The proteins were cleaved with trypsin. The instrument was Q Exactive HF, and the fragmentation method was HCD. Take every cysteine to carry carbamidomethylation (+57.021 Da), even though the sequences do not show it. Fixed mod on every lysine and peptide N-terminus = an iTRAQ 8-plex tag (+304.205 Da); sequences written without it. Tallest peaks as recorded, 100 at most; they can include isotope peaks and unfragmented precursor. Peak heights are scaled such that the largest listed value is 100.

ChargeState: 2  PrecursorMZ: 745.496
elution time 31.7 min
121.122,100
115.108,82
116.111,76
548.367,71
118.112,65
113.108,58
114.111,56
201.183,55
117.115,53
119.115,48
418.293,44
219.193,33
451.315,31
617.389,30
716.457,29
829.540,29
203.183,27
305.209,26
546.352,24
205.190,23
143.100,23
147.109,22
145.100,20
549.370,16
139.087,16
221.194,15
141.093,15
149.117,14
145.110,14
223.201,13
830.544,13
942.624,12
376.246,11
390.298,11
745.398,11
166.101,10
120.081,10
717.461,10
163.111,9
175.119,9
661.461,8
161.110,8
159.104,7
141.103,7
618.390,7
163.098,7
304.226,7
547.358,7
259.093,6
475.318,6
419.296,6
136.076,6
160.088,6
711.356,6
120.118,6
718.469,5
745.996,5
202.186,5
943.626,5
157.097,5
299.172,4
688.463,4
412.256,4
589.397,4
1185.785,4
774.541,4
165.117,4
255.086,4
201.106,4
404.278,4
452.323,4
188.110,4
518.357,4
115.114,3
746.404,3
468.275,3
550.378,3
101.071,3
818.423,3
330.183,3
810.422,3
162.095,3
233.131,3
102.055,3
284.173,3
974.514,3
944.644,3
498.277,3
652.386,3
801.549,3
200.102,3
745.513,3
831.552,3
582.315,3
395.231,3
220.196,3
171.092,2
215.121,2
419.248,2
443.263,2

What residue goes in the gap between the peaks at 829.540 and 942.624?
The two peaks differ by 113.084; this matches leucine or isoleucine (L/I), residue mass 113.084.

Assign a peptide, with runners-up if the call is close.
NLAILLPK (good)

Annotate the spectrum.
451.315	y1
548.367	y2
774.541	y4
419.248	b1
716.457	b4
829.540	b5
942.624	b6
688.463	a4
801.549	a5
305.209	whole tag
113.108	reporter
114.111	reporter
115.108	reporter
115.114	reporter
116.111	reporter
117.115	reporter
118.112	reporter
119.115	reporter
120.118	reporter
121.122	reporter
549.370	y2 isotope
550.378	y2 2nd isotope
717.461	b4 isotope
718.469	b4 2nd isotope
830.544	b5 isotope
831.552	b5 2nd isotope
943.626	b6 isotope